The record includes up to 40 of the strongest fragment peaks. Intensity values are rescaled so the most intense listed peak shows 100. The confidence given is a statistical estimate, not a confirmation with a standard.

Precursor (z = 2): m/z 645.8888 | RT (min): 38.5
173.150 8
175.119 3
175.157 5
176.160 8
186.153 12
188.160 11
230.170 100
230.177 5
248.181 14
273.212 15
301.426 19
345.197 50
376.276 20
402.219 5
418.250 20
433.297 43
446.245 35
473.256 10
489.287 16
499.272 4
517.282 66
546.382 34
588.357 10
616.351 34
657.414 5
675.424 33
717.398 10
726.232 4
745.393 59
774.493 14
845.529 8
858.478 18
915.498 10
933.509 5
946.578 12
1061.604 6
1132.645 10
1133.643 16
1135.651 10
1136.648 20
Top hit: [TMT6plex]-DTAVELGK[TMT6plex] (high, 99%)
Calculated monoisotopic mass: 1289.7597 Da | Backbone bonds with an ion: 7 of 7 | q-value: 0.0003 | From protein: Microtubule-associated protein 1A (Map1a, Q9QYR6) | Location: 1404-1411
Ions assigned: y1 = 376.276 | y2 = 433.297 | y3 = 546.382 | y4 = 675.424 | y5 = 774.493 | y6 = 845.529 | y7 = 946.578 | b1 = 345.197 | b2 = 446.245 | b3 = 517.282 | b4 = 616.351 | b5 = 745.393 | b6 = 858.478 | b7 = 915.498 | y4-H2O = 657.414 | b3-H2O = 499.272 | a2 = 418.250 | a3 = 489.287 | a4 = 588.357 | a5 = 717.398 | tag ion = 230.170

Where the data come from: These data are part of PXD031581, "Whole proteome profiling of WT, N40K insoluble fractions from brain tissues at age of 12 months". Sample from Mus musculus. Recorded for this sample: run type: fraction series; material: hippocampus; time: 12 months of age; extract: RIPA-insoluble fraction (8 M urea, 2% SDS); tmt mix: wild type and N40K transgenic; fraction: 34. enzyme=trypsin. Note that the data were acquired on Q Exactive HF with HCD fragmentation.